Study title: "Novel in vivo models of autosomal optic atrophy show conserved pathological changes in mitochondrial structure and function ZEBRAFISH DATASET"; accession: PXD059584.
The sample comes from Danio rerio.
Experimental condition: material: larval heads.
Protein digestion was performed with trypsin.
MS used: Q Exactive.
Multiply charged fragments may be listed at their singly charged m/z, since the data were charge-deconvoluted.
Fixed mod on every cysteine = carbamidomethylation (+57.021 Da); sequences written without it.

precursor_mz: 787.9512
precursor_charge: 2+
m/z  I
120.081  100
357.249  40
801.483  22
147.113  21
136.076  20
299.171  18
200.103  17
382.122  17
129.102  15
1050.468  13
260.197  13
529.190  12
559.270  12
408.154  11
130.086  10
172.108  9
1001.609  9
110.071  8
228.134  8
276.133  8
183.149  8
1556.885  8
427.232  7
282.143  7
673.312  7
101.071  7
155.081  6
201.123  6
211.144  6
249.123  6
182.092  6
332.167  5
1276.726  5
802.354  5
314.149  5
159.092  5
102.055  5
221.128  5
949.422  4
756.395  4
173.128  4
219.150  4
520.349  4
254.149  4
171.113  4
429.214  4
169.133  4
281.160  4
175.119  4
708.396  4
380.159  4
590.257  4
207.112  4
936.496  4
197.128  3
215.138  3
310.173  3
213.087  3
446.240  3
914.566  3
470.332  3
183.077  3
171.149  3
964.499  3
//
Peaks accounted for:
147.113,y1 +K
260.197,y2 +L
357.249,y3 +P
470.332,y4 +I
801.483,y7 +PFS
914.566,y8 +L
1001.609,y9 +S
1276.726,y11 +FQ
200.103,b2 +QA
299.171,b3 +V
446.240,b4 +F
129.102,y1-H2O
130.086,y1-NH3
182.092,b2-H2O
183.077,b2-NH3
281.160,b3-H2O
282.143,b3-NH3
429.214,b4-NH3
756.395,b7-H2O
101.071,a1
172.108,a2
171.113,internal AV
173.128,internal SL-CO
183.149,internal LP-CO
201.123,internal SL
211.144,internal LP
276.133,internal FQ
120.081,F immonium
Candidates:
* QAVFQSLPFSIPLK	confident
PTMs: none | Chemical formula: C76H119N17O19 | Calculated mass: 1573.8868 Da | Precursor error: +0.7 ppm | Intensity explained: 61% | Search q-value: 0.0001 | Source protein: Carboxylic ester hydrolase (si:ch73-89b15.3, A0A0R4IPW5) | Organism: Danio rerio | Residues the ladder does not order: Q1-A2, P8-S10